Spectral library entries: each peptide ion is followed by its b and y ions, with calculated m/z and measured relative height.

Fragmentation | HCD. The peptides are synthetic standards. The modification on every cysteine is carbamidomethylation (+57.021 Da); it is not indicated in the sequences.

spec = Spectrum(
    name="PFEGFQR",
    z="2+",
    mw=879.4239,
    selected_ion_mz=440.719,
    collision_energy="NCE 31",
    data=[(175.119,21,"y1"),(245.128,35,"b2"),(254.137,1,"y4++"),(303.178,6,"y2"),(318.659,1,"y5++"),(374.171,5,"b3"),(392.193,2,"y6++"),(431.193,1,"b4"),(450.246,2,"y3"),(507.267,52,"y4"),(578.261,1,"b5"),(636.310,100,"y5"),(706.320,1,"b6"),(783.378,94,"y6")]
)

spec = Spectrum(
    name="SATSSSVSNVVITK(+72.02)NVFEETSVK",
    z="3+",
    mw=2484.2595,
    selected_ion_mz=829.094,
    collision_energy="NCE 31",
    data=[(147.113,48,"y1"),(159.076,42,"b2"),(246.181,11,"y2"),(260.124,48,"b3"),(282.155,5,"y5++"),(333.213,28,"y3"),(347.156,7,"b4"),(420.211,1,"y7++"),(434.261,45,"y4"),(469.745,2,"y8++"),(563.304,23,"y5"),(620.289,3,"b7"),(626.825,4,"y10++"),(677.348,7,"y11++"),(692.346,37,"y6"),(707.321,12,"b8"),(839.415,100,"y7"),(920.432,38,"b10"),(938.483,28,"y8"),(1019.500,17,"b11"),(1026.547,1,"y18++"),(1052.526,58,"y9"),(1077.034,3,"b20++"),(1120.550,4,"b21++"),(1132.584,2,"b12"),(1233.632,4,"b13"),(1252.642,34,"y10"),(1353.690,59,"y11"),(1466.774,39,"y12"),(1565.842,14,"y13"),(1646.859,1,"b16"),(1664.911,2,"y14")]
)

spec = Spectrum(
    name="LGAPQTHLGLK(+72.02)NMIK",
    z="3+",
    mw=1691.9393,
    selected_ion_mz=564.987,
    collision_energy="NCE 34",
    data=[(147.113,35,"y1"),(171.113,94,"b2"),(242.150,16,"b3"),(260.197,13,"y2"),(339.203,1,"b4"),(391.237,5,"y3"),(494.797,2,"y8++"),(505.280,11,"y4"),(563.326,7,"y9++"),(594.840,2,"b11++"),(613.850,14,"y10++"),(677.879,6,"y11++"),(705.396,13,"y5"),(726.406,100,"y12++"),(761.924,15,"y13++"),(790.435,40,"y14++"),(818.480,6,"y6"),(875.502,60,"y7"),(988.586,34,"y8"),(1125.645,28,"y9"),(1226.693,24,"y10"),(1354.751,3,"y11"),(1433.757,4,"b13")]
)

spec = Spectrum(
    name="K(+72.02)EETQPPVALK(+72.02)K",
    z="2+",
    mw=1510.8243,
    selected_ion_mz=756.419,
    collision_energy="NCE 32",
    data=[(147.113,10,"y1"),(330.166,49,"b2"),(347.229,14,"y2"),(393.187,1,"b6++"),(412.766,2,"y7++"),(459.209,22,"b3"),(460.313,6,"y3"),(491.248,1,"b8++"),(531.350,18,"y4"),(560.256,4,"b4"),(583.309,1,"b10++"),(630.419,1,"y5"),(683.367,1,"b11++"),(688.315,12,"b5"),(727.471,7,"y6"),(824.524,100,"y7"),(952.583,4,"y8"),(981.489,2,"b8"),(1053.630,10,"y9"),(1182.673,10,"y10"),(1311.715,1,"y11"),(1365.726,1,"b11")]
)

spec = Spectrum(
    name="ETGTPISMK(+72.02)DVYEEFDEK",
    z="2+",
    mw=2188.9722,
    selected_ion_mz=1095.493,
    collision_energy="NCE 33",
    data=[(147.113,35,"y1"),(391.182,34,"y3"),(901.414,41,"y14++"),(959.399,79,"y7"),(1173.495,52,"y9"),(1373.611,51,"y10"),(1591.683,100,"y12")]
)